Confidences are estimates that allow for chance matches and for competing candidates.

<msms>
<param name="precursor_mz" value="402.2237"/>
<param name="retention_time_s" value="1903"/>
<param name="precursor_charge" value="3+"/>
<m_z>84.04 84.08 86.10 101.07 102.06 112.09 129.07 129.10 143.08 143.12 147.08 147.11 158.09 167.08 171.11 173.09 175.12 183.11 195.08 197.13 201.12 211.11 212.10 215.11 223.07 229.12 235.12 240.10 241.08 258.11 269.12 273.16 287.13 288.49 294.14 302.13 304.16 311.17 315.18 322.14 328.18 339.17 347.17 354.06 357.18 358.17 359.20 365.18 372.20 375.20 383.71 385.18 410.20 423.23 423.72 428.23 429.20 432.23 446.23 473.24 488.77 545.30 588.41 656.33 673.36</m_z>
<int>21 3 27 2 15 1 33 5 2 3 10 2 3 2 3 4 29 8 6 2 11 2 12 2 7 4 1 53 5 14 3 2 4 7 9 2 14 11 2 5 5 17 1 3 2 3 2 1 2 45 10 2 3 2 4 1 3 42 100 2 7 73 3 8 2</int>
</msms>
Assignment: EVIPHRNPSR
Assignment confidence: 99%
PTMs: none; Calculated monoisotopic mass: 1203.6473 Da; Bonds covered: 7 of 9; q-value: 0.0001; Organism: Saccharomyces cerevisiae; Observed mass: 1203.649 Da; Order not shown by the fragments: E1-V2, P8-S9
Peak identities: imm E-H2O at 84.04, imm L/I at 86.10, a1 at 102.06, imm R-NH3 at 112.09, y1-NH3 at 158.09, y1 at 175.12, a2 at 201.12, b2-H2O at 211.11, b2 at 229.12, y7+++ at 288.49, y5++ at 315.18, y3 at 359.20, y6++ at 383.71, y7-H2O++ at 423.23, y7-NH3++ at 423.72, y7++ at 432.23, y4 at 473.24, y8++ at 488.77

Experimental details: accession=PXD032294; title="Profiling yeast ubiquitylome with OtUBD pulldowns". Taxon: Saccharomyces cerevisiae. Sample conditions: material: whole cell lysate, affinity pulldown eluate; medium: YPD; time: mid-exponential phase. The proteins had been digested by trypsin. The peptides were measured on Q Exactive.